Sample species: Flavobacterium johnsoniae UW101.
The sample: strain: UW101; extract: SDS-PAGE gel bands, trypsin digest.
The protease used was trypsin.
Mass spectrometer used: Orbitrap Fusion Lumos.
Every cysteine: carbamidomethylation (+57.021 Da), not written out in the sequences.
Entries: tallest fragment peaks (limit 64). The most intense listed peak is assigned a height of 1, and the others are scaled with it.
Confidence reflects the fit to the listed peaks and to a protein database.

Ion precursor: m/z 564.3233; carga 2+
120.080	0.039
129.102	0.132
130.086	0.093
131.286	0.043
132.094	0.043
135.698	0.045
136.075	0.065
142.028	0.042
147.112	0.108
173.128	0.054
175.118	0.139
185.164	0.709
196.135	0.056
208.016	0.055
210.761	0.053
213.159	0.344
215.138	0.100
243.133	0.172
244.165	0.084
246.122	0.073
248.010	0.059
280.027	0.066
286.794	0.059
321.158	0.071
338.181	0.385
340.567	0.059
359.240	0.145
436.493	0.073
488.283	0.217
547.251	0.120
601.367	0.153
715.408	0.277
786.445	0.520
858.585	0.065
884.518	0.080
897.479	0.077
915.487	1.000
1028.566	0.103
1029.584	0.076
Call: VLEANIEALR
Certainty: 99%
Formula: C49H86N14O16
Error: -2.3 ppm
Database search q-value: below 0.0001
Source protein: non-specific serine/threonine protein kinase (Fjoh_4008, A5FCQ4)
Peak identities: {"175.118": "y1", "359.240": "y3", "488.283": "y4", "601.367": "y5", "715.408": "y6", "786.445": "y7", "915.487": "y8", "1028.566": "y9", "213.159": "b2", "897.479": "y8-H2O", "185.164": "a2", "215.138": "internal-LE-CO", "243.133": "internal-LE"}